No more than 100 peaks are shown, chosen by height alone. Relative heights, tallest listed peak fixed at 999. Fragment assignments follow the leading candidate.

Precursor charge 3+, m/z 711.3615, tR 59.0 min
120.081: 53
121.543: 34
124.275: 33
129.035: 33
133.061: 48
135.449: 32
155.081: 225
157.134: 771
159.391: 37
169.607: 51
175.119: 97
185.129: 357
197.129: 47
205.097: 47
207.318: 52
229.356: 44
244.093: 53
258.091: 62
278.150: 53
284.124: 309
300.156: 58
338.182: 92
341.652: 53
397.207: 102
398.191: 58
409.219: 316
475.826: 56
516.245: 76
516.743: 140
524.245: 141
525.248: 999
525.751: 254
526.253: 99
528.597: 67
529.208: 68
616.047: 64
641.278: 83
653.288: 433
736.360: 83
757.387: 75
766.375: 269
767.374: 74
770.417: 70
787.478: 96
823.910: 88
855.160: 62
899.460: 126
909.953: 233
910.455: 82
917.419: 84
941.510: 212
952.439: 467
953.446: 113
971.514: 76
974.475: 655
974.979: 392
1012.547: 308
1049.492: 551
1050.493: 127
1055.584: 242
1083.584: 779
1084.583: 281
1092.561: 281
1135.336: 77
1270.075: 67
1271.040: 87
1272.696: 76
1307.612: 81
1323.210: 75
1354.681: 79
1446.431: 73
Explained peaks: 525.248 -> y9++ | 1083.584 -> b11 | 157.134 -> a2 | 974.475 -> y18++ | 1049.492 -> y9 | 952.439 -> y8 | 653.288 -> y5 | 974.979 -> y18++ 13C | 185.129 -> b2 | 409.219 -> y3 | 284.124 -> int. PGE | 1012.547 -> b10 | 1084.583 -> b11 13C | 766.375 -> y6 | 525.751 -> y9++ 13C | 1055.584 -> a11 | 909.953 -> y17++ | 155.081 -> int. PG | 941.510 -> b9 | 524.245 -> y4 | 1050.493 -> y9 13C | 953.446 -> y8 13C | 397.207 -> b4-H2O | 526.253 -> int. PGELE | 175.119 -> y1 | 338.182 -> y2 | 823.910 -> y15++ | 641.278 -> int. PGELED | 910.455 -> y17++ 13C | 516.245 -> y9-H2O++ | 767.374 -> y6 13C | 300.156 -> int. GEL
Putative peptide: AIETALRADAAPGELEDAYR, probability 0.99
PTMs: none; Elemental formula: C91H146N26O33; Mass error: +3.8 ppm; Bond coverage: 13 of 19; Measured neutral mass: 2131.063 Da; Order not shown by the fragments: A1-I2, T4-A5, L6-D9, G13-E14

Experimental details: Organism of origin: Candidatus Thiodictyon syntrophicum str. Cad16. Experimental condition: strain: Cad16T; genome: GCA_002813775.1; material: cells from in situ dialysis bag culture; medium: autotrophic Pfennig's medium II; setting: Lake Cadagno chemocline, in situ. The enzyme used for digestion was trypsin. The measurements used Q Exactive as the mass spectrometer and HCD for fragmentation.